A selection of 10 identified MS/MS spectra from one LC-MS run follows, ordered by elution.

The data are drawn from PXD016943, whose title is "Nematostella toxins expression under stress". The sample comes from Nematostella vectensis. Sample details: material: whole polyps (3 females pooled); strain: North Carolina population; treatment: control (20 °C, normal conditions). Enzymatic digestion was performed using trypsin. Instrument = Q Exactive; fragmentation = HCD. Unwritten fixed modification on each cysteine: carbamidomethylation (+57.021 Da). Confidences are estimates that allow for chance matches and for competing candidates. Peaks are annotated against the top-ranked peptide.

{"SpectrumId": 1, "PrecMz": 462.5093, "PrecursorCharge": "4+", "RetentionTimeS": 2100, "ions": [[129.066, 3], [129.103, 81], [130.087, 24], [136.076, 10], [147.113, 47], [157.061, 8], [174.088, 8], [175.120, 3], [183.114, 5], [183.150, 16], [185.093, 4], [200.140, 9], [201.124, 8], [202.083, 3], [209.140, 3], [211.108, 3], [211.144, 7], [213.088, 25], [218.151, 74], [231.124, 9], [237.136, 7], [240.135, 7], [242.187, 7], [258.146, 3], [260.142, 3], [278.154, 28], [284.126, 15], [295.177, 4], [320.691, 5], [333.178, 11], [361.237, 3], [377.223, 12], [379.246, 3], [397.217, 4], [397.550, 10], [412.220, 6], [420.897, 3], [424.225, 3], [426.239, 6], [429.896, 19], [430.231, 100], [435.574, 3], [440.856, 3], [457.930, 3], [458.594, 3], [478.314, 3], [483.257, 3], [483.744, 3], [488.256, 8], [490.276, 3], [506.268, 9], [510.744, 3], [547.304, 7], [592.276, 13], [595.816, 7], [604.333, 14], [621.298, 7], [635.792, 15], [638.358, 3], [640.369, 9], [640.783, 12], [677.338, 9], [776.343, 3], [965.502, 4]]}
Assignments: y1 +K at 147.113 | y2 +A at 218.151 | y3 +D at 333.178 | y4 +P at 430.231 | y6 +PL at 640.369 | y6++ at 320.691 | b2 +LK at 242.187 | b3 +H at 379.246 | b4 +V at 478.314 | b8 at 965.502 | b8++ at 483.257 | b9++ +K at 547.304 | b10++ +N at 604.333 | b11+++ +P at 435.574 | y1-H2O at 129.103 | y1-NH3 at 130.087 | y2-H2O at 200.140 | y2-NH3 at 201.124 | y4-H2O at 412.220 | b3-H2O at 361.237 | b5-NH3++ at 295.177 | b10-NH3++ at 595.816 | internal PL-CO at 183.150 | internal PD-CO at 185.093 | internal HV-CO at 209.140 | internal PL at 211.144 | internal PD at 213.088 | internal HV at 237.136 | internal EK-H2O at 240.135 | internal EK at 258.146 | internal PDA at 284.126
Candidate sequences:
- LKHVQTEEKNPLPDAK [0.99]
Mods: none
Molecular formula: C81H135N23O26
Calculated mass: 1845.9949 Da
Intensity explained: 69%
Source protein: Thypedin (NEMVEDRAFT_v1g238389, A7RHW3)
Position in protein: 325-340
Precursor neutral mass: 1846.008 Da

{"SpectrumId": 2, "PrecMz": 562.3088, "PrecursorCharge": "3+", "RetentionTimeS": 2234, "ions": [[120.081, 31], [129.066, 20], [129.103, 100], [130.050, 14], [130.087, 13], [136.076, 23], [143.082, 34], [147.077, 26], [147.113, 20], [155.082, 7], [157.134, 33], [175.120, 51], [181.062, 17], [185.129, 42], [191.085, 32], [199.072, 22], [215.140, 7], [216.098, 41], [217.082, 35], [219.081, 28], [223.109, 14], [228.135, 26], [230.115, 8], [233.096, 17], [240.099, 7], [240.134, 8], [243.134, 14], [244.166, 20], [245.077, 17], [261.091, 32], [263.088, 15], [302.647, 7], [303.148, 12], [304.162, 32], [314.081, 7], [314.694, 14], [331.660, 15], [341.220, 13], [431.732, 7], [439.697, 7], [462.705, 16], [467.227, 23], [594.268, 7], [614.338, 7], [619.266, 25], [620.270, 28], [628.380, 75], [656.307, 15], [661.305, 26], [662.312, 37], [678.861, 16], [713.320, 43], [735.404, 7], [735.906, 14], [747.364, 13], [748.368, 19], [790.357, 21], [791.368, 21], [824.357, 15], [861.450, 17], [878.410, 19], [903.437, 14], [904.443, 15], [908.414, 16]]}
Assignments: y1 +R at 175.120 | y2 +E at 304.162 | y5 +PVK at 628.380 | y5++ at 314.694 | y10++ at 614.338 | y11++ +E at 678.861 | y12++ +L at 735.404 | b2 +TN at 216.098 | b2-NH3 at 199.072
Candidate sequences:
- TNLEEKDVQPVKER [0.90]
Mods: none
Molecular formula: C71H121N21O26
Calculated mass: 1683.8792 Da
Intensity explained: 19%
Source protein: RNA-splicing ligase RtcB homolog (v1g198406, A7RKF6)
Position in protein: 129-142
Precursor neutral mass: 1683.905 Da

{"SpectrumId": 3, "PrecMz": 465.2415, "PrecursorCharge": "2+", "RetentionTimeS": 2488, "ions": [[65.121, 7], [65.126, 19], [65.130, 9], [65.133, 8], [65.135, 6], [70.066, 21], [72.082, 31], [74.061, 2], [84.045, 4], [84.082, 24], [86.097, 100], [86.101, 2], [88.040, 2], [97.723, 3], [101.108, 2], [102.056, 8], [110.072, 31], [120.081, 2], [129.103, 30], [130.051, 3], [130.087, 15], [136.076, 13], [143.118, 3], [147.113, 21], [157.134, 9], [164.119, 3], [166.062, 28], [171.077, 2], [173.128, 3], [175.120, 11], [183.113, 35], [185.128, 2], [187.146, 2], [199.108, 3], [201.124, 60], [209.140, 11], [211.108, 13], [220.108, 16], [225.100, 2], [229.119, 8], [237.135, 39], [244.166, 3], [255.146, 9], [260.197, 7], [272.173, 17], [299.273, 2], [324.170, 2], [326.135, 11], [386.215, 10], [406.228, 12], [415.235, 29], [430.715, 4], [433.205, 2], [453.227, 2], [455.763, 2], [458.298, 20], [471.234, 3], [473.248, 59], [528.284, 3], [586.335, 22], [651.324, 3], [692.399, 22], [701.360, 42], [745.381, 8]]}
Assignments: y1 +R at 175.120 | y2 +P at 272.173 | y3 +N at 386.215 | y4 +S at 473.248 | y5 +L at 586.335 | y6 +D at 701.360 | b2 +EV at 229.119 | y2-NH3 at 255.146 | b2-H2O at 211.108 | b3-H2O at 326.135 | a1 at 102.056 | a2 at 201.124 | imm. P at 70.066 | imm. V at 72.082 | imm. E-H2O at 84.045 | imm. L/I at 86.097 | imm. D at 88.040
Candidate sequences:
- EVDLSNPR [0.99]
Mods: none
Molecular formula: C38H64N12O15
Calculated mass: 928.4614 Da
Intensity explained: 47%
Source protein: Uncharacterized protein (NEMVEDRAFT_v1g241557, A7RYG4)
Position in protein: 244-251
Precursor neutral mass: 928.468 Da
Probable second peptide in the scan: VHSFPTIK, charge 2, m/z 464.77; its peaks: y1 at 147.113 | b2 at 237.135 | y2 at 260.197 | b3 at 324.170 | y4 at 458.298 | b4 at 471.234 | y6 at 692.399

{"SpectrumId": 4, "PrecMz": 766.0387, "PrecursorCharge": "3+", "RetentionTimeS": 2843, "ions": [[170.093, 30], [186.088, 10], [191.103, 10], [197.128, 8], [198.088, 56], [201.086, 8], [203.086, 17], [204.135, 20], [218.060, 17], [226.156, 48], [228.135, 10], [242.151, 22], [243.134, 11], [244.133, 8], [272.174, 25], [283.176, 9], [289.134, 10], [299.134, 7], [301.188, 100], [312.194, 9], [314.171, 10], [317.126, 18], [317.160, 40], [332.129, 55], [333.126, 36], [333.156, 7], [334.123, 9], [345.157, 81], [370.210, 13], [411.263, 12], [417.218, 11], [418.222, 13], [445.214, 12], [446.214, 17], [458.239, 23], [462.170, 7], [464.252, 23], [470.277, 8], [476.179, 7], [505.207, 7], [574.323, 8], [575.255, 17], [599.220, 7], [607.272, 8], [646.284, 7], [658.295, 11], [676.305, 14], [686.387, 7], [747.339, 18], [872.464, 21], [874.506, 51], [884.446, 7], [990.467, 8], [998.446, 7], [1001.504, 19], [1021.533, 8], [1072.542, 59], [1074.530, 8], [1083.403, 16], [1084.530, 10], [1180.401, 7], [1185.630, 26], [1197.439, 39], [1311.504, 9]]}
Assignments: y2 +GK at 204.135 | y3 +P at 301.188 | y4 +Y at 464.252 | y8 at 874.506 | b2 +CG at 218.060 | b3 +V at 317.126 | b9 at 1083.403 | b10 +N at 1197.439 | b10++ at 599.220 | y3-H2O at 283.176 | b8-NH3++ at 476.179 | a3 at 289.134 | internal PTL at 312.194 | internal PTLV at 411.263 | internal VYPG at 417.218 | internal PTLVY at 574.323
Candidate sequences:
- CGVCGDRYDNPKPTLVYPGK [0.90]
Mods: only the fixed ones
Molecular formula: C99H154N28O31S2
Calculated mass: 2295.0776 Da
Intensity explained: 29%
Source protein: Chitin-binding type-4 domain-containing protein (NEMVEDRAFT_v1g209103, A7SA41)
Position in protein: 74-93
Precursor neutral mass: 2295.094 Da

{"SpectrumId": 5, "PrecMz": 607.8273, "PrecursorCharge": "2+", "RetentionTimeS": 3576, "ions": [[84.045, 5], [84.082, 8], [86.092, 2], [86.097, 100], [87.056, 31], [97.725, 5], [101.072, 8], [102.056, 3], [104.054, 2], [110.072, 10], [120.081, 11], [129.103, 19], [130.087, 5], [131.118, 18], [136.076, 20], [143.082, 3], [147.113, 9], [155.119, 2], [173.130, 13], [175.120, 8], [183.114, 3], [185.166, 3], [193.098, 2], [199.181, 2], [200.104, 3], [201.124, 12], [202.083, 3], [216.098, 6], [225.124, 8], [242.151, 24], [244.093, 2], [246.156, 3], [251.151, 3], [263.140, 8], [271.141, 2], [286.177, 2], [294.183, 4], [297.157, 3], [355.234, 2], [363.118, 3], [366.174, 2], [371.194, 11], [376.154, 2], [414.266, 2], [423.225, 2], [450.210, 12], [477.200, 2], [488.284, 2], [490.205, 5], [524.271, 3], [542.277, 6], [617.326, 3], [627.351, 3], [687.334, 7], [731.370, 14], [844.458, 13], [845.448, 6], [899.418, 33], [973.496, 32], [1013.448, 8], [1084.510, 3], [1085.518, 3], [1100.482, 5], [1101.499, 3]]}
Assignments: y1 +R at 175.120 | y2 +A at 246.156 | y4 +EI at 488.284 | y5 +E at 617.326 | y6 +N at 731.370 | y7 +L at 844.458 | y8 +E at 973.496 | b2 +LQ at 242.151 | b3 +E at 371.194 | y9-H2O++ at 542.277 | b2-NH3 at 225.124 | internal NE-CO at 216.098 | internal NE at 244.093 | imm. E-H2O at 84.045 | imm. L/I at 86.097 | imm. N at 87.056 | imm. Q at 101.072 | imm. E at 102.056
Candidate sequences:
- LQELNEEIAR [0.99]
Mods: none
Molecular formula: C51H87N15O19
Calculated mass: 1213.6303 Da
Intensity explained: 49%
Source protein: Uncharacterized protein (NEMVEDRAFT_v1g238833, A7RJX6)
Position in protein: 160-169
Precursor neutral mass: 1213.640 Da

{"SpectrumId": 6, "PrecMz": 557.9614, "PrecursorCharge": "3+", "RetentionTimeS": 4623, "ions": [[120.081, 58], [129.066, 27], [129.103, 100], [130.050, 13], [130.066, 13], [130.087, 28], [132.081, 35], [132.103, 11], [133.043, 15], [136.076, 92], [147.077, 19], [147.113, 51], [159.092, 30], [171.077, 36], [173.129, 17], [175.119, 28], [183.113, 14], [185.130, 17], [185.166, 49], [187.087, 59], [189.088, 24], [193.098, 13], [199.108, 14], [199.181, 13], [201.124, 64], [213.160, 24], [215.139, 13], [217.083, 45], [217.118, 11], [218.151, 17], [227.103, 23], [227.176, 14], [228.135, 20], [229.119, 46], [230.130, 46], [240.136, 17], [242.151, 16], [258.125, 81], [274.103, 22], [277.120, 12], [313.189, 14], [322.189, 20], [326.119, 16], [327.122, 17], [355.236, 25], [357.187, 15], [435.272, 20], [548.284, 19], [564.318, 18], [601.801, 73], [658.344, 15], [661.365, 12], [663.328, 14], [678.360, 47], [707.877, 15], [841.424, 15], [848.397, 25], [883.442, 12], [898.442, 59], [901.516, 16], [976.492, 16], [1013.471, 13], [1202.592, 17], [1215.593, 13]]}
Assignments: y1 +K at 147.113 | y2 +A at 218.151 | y8 at 848.397 | y9 +K at 976.492 | y11 +PE at 1202.592 | y11++ at 601.801 | y12++ +L at 658.344 | y13++ +V at 707.877 | b2 +AW at 258.125 | y1-H2O at 129.103 | y1-NH3 at 130.087 | y2-NH3 at 201.124 | b6-H2O at 678.360 | a2 at 230.130 | internal GES at 274.103 | imm. W at 159.092
Candidate sequences:
- AWVLPEKGESLDEAK [0.99]
Mods: none
Molecular formula: C75H118N18O25
Calculated mass: 1670.8516 Da
Intensity explained: 36%
Source protein: EF-hand domain-containing protein (NEMVEDRAFT_v1g235717, A7SND1)
Position in protein: 204-218
Precursor neutral mass: 1670.862 Da

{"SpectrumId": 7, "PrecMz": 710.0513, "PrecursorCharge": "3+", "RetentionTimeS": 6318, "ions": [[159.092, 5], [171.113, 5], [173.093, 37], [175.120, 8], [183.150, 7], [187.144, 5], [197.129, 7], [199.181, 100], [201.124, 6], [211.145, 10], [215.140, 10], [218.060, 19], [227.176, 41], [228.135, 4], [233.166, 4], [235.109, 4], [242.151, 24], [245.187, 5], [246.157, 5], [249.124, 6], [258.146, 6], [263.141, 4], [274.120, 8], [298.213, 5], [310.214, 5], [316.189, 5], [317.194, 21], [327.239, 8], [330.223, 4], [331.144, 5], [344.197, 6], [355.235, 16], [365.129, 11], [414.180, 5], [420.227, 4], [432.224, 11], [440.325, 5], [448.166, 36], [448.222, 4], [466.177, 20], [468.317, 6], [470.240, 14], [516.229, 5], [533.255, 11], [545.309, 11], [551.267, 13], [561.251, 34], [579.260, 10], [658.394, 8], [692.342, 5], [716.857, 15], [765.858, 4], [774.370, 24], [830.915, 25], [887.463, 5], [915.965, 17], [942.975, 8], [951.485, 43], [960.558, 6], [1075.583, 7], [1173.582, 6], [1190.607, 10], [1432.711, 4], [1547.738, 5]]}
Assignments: y1 +R at 175.120 | y2 +A at 246.157 | y3 +A at 317.194 | y4 +D at 432.224 | y5 +L at 545.309 | y6 +L at 658.394 | y9 +SSK at 960.558 | y10 +D at 1075.583 | y11 +D at 1190.607 | y13 +NQ at 1432.711 | y13++ at 716.857 | y14 +D at 1547.738 | y14++ at 774.370 | y15++ +L at 830.915 | y16++ +L at 887.463 | y17++ +G at 915.965 | y18++ +A at 951.485 | b2 +LI at 227.176 | b3 +A at 298.213 | b4 +G at 355.235 | b5 +L at 468.317 | y11-NH3 at 1173.582 | y14-NH3++ at 765.858 | y18-NH3++ at 942.975 | a2 at 199.181 | a4 at 327.239 | a5 at 440.325 | internal GL at 171.113 | internal IAG at 242.151
Candidate sequences:
- LIAGLLDNQDDSSKLLDAAR [0.99]
Mods: none
Molecular formula: C90H154N26O33
Calculated mass: 2127.1172 Da
Intensity explained: 57%
Source protein: Talin (NEMVEDRAFT_v1g159935, A7RL15)
Position in protein: 607-626
Precursor neutral mass: 2127.132 Da

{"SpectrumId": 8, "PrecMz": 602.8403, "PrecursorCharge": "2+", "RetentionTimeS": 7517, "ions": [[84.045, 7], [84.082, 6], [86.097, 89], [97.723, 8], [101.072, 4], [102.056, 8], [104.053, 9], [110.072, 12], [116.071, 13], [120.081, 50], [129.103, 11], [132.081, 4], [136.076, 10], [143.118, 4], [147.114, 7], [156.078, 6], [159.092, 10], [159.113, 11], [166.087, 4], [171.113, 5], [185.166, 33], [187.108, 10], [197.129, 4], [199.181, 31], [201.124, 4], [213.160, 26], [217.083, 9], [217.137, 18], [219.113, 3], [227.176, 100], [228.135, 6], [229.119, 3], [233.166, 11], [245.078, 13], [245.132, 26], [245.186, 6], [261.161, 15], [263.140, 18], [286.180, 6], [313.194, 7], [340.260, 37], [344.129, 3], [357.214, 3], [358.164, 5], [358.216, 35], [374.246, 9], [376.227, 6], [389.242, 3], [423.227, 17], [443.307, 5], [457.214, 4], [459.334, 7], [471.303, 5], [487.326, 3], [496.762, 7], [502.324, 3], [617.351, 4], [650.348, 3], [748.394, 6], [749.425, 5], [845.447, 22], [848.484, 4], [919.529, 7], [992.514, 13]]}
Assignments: y1 +K at 147.114 | y3 +LE at 389.242 | y4 +I at 502.324 | y5 +D at 617.351 | y6 +M at 748.394 | y7 +P at 845.447 | y7++ at 423.227 | y8 +F at 992.514 | y8++ at 496.762 | b2 +LV at 213.160 | y1-H2O at 129.103 | a2 at 185.166 | internal PMD at 344.129 | internal PMDI at 457.214 | imm. E-H2O at 84.045 | imm. K-NH3 at 84.082 | imm. L/I at 86.097 | imm. E at 102.056 | imm. M at 104.053 | imm. F at 120.081
Candidate sequences:
- LVFPMDILEK [0.99]
Mods: none
Molecular formula: C57H93N11O15S
Calculated mass: 1203.6573 Da
Intensity explained: 39%
Source protein: Minor histocompatibility antigen H13 (NEMVEDRAFT_v1g228311, A7RM71)
Position in protein: 246-255
Precursor neutral mass: 1203.666 Da

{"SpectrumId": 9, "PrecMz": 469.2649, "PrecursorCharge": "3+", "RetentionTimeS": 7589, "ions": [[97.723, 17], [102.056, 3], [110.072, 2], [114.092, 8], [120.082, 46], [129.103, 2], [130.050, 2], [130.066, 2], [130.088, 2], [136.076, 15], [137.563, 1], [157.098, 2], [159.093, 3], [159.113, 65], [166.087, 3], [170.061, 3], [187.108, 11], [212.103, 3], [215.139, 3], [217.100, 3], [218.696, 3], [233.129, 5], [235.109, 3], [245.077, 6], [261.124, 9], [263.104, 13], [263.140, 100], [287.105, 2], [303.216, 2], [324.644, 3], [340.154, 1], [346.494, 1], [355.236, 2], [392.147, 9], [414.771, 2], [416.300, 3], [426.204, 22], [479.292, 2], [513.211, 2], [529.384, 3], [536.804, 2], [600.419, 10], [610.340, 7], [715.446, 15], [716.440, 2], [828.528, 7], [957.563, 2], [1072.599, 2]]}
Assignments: y2 +RK at 303.216 | y3 +I at 416.300 | y4 +L at 529.384 | y5 +A at 600.419 | y6 +D at 715.446 | y7 +L at 828.528 | y7++ at 414.771 | y8 +E at 957.563 | y8++ at 479.292 | y9 +D at 1072.599 | y9++ at 536.804 | y10++ +F at 610.340 | b2 +SV at 187.108 | y1-H2O at 129.103 | y1-NH3 at 130.088 | a2 at 159.113 | internal FD-CO at 235.109 | internal DE at 245.077 | internal FD at 263.104 | internal FDE at 392.147 | imm. E at 102.056 | imm. F at 120.082
Candidate sequences:
- SVFDELDALIRK [0.99]
Mods: none
Molecular formula: C63H104N16O20
Calculated mass: 1404.7613 Da
Intensity explained: 50%
Source protein: ShKT domain-containing protein (NEMVEDRAFT_v1g198760, A7RLA1)
Position in protein: 256-267
Precursor neutral mass: 1404.773 Da

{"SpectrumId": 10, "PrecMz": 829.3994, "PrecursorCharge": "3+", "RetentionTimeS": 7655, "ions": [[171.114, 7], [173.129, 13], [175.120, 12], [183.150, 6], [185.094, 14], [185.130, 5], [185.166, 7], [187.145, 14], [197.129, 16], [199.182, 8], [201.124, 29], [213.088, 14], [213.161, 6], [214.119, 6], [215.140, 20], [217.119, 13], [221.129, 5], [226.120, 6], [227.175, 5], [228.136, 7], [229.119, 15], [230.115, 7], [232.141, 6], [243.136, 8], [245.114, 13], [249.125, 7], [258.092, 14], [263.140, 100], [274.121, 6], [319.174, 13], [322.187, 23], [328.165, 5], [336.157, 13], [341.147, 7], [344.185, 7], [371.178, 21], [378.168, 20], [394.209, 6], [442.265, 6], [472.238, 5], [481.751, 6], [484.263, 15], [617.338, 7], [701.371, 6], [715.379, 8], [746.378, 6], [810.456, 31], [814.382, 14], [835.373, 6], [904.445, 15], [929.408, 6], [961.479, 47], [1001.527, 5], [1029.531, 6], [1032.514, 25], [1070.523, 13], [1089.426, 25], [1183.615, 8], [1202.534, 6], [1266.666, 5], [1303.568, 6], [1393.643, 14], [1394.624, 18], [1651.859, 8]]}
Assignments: y1 +R at 175.120 | y2 +F at 322.187 | y6 at 814.382 | y7 +D at 929.408 | y8 +C at 1089.426 | y9 +I at 1202.534 | y10 +T at 1303.568 | b2 +VE at 229.119 | b9 at 1070.523 | b10 +L at 1183.615 | b11-H2O at 1266.666 | a2 at 201.124
Candidate sequences:
- VEVLRGDDWLTICDETFDFR [0.90]
Mods: only the fixed ones
Molecular formula: C110H164N28O36S
Calculated mass: 2485.1584 Da
Intensity explained: 20%
Source protein: Uncharacterized protein (NEMVEDRAFT_v1g217833, A7SUV6)
Position in protein: 370-389
Precursor neutral mass: 2485.176 Da